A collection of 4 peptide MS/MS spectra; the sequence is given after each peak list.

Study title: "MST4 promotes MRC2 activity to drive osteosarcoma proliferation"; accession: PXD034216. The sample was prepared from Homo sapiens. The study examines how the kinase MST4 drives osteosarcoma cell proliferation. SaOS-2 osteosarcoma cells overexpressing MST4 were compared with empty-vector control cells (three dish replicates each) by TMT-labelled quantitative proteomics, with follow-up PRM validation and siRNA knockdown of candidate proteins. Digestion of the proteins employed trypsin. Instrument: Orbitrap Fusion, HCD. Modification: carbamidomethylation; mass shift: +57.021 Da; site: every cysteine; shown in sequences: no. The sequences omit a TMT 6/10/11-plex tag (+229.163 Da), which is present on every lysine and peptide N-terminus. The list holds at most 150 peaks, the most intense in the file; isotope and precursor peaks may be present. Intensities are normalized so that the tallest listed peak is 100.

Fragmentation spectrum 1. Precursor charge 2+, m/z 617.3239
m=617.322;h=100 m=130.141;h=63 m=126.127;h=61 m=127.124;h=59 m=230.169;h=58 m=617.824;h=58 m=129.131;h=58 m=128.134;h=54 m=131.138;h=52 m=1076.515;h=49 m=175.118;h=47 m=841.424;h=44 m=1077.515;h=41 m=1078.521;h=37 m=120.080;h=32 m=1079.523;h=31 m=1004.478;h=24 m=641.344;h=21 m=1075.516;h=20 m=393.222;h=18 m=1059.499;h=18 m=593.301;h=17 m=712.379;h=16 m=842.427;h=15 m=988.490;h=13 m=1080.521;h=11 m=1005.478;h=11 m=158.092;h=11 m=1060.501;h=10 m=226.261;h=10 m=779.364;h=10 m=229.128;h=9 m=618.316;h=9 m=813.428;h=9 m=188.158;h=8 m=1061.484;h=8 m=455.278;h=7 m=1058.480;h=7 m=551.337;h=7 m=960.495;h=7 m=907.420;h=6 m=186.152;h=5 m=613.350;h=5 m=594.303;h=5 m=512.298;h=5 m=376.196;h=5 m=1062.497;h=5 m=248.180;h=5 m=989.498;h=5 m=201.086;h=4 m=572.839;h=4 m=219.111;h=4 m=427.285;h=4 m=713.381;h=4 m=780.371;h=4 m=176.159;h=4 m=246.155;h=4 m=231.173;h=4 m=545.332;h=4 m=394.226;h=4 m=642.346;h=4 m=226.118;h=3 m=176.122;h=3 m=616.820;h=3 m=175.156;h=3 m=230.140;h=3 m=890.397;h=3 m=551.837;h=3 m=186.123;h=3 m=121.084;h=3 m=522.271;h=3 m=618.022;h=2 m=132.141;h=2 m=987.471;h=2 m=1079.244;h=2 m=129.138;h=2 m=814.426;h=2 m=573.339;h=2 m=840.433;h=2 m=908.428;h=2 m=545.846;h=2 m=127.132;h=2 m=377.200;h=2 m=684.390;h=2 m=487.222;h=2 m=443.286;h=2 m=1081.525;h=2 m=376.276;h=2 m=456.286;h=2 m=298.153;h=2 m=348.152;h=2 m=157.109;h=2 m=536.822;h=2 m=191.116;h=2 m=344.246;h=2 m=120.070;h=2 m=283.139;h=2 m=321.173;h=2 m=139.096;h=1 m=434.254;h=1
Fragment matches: 175.118 y1 +R | 246.155 y2 +A | 393.222 y3 +F | 522.271 y4 +E | 593.301 y5 +A | 779.364 y7 +GE | 907.420 y8 +Q | 455.278 b2 +PQ | 512.298 b3 +G | 641.344 b4 +E | 712.379 b5 +A | 841.424 b6 +E | 988.490 b7 +F | 157.109 y1-H2O | 158.092 y1-NH3 | 229.128 y2-NH3 | 376.196 y3-NH3 | 890.397 y8-NH3 | 427.285 a2 | 613.350 a4 | 813.428 a6 | 960.495 a7 | 617.322 prec++ | 191.116 internal FA-CO | 201.086 internal EA | 219.111 internal FA | 348.152 internal AEF | 120.080 Imm-F | 230.169 whole tag | 126.127 tag reporter | 127.124 tag reporter | 127.132 tag reporter | 128.134 tag reporter | 129.131 tag reporter | 129.138 tag reporter | 130.141 tag reporter | 131.138 tag reporter | 121.084 Imm-F 13C | 132.141 tag reporter 13C | 176.122 y1 13C | 231.173 whole tag 13C | 377.200 y3-NH3 13C | 394.226 y3 13C | 594.303 y5 13C | 617.824 prec++ 13C | 642.346 b4 13C | 713.381 b5 13C | 780.371 y7 13C | 814.426 a6 13C | 842.427 b6 13C | 908.428 y8 13C | 989.498 b7 13C
Potential peptides:
1. PQGEAEFAR (99%)
Molecular formula: C51[13C]4H85N14[15N]O17 | Bonds covered: 8 of 8 | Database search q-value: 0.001 | Source protein: Alpha-actinin-1 (ACTN1, P12814) | Residues: 786-794 | Neutral mass: 1232.633 Da | Order not shown by the fragments: none

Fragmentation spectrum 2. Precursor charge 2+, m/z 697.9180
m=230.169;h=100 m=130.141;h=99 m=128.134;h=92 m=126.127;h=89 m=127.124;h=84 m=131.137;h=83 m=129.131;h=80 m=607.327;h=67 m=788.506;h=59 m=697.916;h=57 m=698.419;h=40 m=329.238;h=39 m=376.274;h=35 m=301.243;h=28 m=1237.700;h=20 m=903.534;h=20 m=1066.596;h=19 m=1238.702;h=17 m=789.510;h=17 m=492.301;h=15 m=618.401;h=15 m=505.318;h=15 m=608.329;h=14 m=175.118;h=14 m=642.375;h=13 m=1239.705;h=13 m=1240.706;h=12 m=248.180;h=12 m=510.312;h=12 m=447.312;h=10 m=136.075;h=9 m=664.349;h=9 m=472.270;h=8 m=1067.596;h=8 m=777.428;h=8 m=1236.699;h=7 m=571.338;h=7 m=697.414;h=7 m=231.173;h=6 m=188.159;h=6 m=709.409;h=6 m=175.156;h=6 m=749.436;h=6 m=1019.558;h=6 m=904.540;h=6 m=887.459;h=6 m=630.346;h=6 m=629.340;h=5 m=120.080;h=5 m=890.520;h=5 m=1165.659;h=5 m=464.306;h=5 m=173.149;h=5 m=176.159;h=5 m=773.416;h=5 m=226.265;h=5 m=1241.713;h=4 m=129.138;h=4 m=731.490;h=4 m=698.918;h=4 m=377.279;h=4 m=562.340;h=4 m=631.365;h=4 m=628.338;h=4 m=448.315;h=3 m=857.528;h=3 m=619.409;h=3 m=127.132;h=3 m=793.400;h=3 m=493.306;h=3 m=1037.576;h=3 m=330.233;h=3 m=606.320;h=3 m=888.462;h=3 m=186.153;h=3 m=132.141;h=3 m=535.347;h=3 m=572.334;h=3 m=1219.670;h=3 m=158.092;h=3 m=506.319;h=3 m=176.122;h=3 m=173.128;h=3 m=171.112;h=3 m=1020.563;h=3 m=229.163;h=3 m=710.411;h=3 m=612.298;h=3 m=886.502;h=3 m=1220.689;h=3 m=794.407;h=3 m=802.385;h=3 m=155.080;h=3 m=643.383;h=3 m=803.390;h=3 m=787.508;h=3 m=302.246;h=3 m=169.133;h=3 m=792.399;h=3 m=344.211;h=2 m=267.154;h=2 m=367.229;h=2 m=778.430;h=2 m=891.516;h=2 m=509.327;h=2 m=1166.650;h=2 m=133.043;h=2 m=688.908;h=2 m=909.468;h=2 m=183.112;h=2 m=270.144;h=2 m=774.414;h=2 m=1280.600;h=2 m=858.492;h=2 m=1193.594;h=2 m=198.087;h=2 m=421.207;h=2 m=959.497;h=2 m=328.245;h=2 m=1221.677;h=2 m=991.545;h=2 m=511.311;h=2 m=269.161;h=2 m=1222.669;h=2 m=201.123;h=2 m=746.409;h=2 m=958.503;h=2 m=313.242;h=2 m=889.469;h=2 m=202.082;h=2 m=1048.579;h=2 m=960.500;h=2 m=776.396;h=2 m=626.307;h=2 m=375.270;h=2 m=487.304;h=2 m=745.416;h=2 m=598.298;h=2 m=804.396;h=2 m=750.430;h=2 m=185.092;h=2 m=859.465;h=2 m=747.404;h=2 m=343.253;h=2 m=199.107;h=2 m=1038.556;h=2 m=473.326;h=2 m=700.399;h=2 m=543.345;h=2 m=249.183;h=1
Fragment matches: 376.274 y1 +K | 505.318 y2 +E | 618.401 y3 +L | 731.490 y4 +I | 788.506 y5 +G | 903.534 y6 +N(deam) | 1066.596 y7 +Y | 329.238 b1 +V | 492.301 b2 +Y | 607.327 b3 +N(deam) | 664.349 b4 +G | 777.428 b5 +I | 890.520 b6 +L | 1019.558 b7 +E | 487.304 y2-H2O | 886.502 y6-NH3 | 1048.579 y7-H2O | 301.243 a1 | 464.306 a2 | 749.436 a5 | 688.908 prec-H2O++ | 697.916 prec++ | 171.112 internal GI | 136.075 Imm-Y | 230.169 whole tag | 126.127 tag reporter | 127.124 tag reporter | 127.132 tag reporter | 128.134 tag reporter | 129.131 tag reporter | 129.138 tag reporter | 130.141 tag reporter | 131.137 tag reporter | 132.141 tag reporter 13C | 231.173 whole tag 13C | 302.246 a1 13C | 377.279 y1 13C | 493.306 b2 13C | 506.319 y2 13C | 608.329 b3 13C | 619.409 y3 13C | 698.419 prec++ 13C | 698.918 prec++ 13C2 | 778.430 b5 13C | 789.510 y5 13C | 891.516 b6 13C | 904.540 y6 13C | 1020.563 b7 13C | 1067.596 y7 13C
Potential peptides:
1. VYN(deam)GILEK (99%)
Molecular formula: C59[13C]8H109N11[15N]2O18 | Bonds covered: 7 of 7 | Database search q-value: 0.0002 | Source protein: Stromal interaction molecule 2 (STIM2, Q9P246) | Residues: 670-677 | Neutral mass: 1393.821 Da | Order not shown by the fragments: none

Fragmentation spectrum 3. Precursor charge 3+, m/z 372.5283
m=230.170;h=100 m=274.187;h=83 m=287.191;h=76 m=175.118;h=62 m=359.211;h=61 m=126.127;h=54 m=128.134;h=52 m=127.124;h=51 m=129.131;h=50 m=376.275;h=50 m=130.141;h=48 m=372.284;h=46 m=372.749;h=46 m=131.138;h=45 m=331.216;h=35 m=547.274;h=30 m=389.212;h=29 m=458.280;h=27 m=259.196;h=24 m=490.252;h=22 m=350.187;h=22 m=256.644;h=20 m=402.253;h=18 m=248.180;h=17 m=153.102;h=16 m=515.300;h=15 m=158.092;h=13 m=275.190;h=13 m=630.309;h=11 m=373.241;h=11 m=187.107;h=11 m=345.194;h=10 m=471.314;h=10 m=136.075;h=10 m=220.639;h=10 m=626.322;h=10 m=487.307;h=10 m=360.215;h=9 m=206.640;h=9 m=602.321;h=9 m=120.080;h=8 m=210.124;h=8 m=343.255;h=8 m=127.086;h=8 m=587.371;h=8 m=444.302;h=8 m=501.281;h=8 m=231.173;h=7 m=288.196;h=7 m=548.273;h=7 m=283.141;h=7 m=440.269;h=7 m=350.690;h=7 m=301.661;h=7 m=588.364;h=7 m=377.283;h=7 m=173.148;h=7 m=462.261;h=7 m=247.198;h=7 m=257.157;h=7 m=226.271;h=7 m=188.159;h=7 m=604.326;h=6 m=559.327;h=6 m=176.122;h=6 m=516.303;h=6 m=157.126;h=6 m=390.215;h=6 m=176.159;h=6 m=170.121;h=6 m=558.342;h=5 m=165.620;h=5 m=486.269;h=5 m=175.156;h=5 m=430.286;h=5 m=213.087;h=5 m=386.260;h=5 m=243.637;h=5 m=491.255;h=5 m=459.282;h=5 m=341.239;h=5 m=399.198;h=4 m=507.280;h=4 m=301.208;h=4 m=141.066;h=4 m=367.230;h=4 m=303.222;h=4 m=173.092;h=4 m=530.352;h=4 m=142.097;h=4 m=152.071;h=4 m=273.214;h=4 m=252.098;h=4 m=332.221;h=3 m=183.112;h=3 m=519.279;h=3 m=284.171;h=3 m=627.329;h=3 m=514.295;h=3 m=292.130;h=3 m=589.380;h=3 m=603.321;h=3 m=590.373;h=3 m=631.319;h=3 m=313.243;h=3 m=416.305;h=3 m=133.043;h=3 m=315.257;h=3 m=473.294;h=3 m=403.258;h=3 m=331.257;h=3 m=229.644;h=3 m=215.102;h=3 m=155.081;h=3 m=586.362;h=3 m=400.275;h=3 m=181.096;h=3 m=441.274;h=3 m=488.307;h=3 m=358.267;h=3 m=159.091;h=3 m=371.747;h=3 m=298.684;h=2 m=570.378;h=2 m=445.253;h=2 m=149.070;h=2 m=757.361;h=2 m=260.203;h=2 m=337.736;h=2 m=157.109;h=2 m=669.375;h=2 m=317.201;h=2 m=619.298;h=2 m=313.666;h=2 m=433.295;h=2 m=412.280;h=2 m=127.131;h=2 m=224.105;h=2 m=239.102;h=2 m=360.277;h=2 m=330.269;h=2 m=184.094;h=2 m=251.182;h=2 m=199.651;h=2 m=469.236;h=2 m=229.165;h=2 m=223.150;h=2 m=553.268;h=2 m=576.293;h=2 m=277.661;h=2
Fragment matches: 175.118 y1 +R | 274.187 y2 +V | 389.212 y3 +D | 486.269 y4 +P | 243.637 y4++ | 626.322 y6 +GT(-h2o) | 313.666 y6++ | 757.361 y7 +M | 359.211 b1 +E | 490.252 b2 +M | 547.274 b3 +G | 630.309 b4 +T(-h2o) | 157.109 y1-H2O | 158.092 y1-NH3 | 257.157 y2-NH3 | 469.236 y4-NH3 | 331.216 a1 | 462.261 a2 | 519.279 a3 | 230.170 whole tag | 126.127 tag reporter | 127.124 tag reporter | 127.131 tag reporter | 128.134 tag reporter | 129.131 tag reporter | 130.141 tag reporter | 131.138 tag reporter | 176.122 y1 13C | 231.173 whole tag 13C | 275.190 y2 13C | 332.221 a1 13C | 360.215 b1 13C | 390.215 y3 13C | 491.255 b2 13C | 548.273 b3 13C | 627.329 y6 13C
Potential peptides:
1. EMGT(-h2o)PDVR (90%)
Molecular formula: C44[13C]4H79N12[15N]O15S | Bonds covered: 7 of 7 | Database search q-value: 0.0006 | Source protein: Large ribosomal subunit protein eL31 (RPL31, P62899) | Residues: 56-63 | Neutral mass: 1114.563 Da | Order not shown by the fragments: none

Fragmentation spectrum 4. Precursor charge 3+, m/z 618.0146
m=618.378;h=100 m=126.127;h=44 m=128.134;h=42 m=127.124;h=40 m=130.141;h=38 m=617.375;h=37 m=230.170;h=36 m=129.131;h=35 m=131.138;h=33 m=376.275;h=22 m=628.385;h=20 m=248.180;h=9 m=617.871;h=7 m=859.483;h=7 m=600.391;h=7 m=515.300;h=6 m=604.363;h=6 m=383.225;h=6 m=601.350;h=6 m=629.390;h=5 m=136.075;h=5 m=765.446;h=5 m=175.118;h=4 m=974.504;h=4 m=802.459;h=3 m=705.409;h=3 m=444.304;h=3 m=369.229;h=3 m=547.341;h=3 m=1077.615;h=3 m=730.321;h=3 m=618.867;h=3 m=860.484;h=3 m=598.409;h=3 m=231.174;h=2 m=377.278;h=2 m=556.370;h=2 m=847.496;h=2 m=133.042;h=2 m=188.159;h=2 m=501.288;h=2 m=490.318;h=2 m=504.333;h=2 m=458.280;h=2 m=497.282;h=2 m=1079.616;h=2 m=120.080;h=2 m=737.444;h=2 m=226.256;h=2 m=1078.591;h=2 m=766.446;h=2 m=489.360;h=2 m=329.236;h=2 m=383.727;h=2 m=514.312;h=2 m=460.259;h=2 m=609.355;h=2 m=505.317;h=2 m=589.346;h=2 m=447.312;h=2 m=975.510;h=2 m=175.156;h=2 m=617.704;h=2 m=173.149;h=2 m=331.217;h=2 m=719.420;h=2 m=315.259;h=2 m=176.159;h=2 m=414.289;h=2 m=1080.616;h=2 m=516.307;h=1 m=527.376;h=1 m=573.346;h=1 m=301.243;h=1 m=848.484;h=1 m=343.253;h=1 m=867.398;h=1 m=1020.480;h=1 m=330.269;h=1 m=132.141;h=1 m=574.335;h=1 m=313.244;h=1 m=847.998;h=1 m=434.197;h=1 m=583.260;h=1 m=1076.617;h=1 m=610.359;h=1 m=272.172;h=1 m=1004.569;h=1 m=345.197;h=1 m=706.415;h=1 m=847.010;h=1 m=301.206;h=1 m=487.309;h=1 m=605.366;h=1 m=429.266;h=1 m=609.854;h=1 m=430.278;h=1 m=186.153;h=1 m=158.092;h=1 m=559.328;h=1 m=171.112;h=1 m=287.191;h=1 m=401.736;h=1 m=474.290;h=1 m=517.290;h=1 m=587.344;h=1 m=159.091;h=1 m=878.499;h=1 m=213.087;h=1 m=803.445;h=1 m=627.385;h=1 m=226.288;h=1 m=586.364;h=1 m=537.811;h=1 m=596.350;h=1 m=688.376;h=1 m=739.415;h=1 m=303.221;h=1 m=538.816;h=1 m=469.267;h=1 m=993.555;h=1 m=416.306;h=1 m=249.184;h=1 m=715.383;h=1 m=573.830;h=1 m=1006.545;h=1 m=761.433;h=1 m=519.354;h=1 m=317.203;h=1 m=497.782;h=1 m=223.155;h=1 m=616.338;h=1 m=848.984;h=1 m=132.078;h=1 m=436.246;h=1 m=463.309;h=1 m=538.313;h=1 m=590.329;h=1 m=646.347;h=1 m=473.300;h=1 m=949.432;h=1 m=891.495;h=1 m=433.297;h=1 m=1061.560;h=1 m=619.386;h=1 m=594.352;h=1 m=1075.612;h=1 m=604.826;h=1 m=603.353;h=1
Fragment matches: 376.275 y1 +K | 490.318 y2 +N | 547.341 y3 +G | 604.363 y4 +G | 705.409 y5 +T | 802.459 y6 +P | 401.736 y6++ | 859.483 y7 +G | 974.504 y8 +N(deam) | 329.236 b1 +V | 458.280 b2 +E | 515.300 b3 +G | 628.385 b4 +L | 765.446 b5 +H | 383.225 b5++ | 993.555 b7 +IN(deam) | 497.282 b7++ | 688.376 y5-NH3 | 616.338 b10-NH3++ | 301.243 a1 | 487.309 a3 | 600.391 a4 | 737.444 a5 | 230.170 whole tag | 126.127 tag reporter | 127.124 tag reporter | 128.134 tag reporter | 129.131 tag reporter | 130.141 tag reporter | 131.138 tag reporter | 132.141 tag reporter 13C | 231.174 whole tag 13C | 377.278 y1 13C | 383.727 b5++ 13C | 497.782 b7++ 13C | 516.307 b3 13C | 605.366 y4 13C | 629.390 b4 13C | 706.415 y5 13C | 766.446 b5 13C | 860.484 y7 13C | 975.510 y8 13C
Potential peptides:
1. VEGLHIN(deam)GPTGGNK (90%)
Molecular formula: C75[13C]8H136N20[15N]2O25 | Bonds covered: 13 of 13 | Source protein: Mesoderm induction early response protein 1 (MIER1, Q8N108) | Residues: 421-434 | Neutral mass: 1851.022 Da | Order not shown by the fragments: none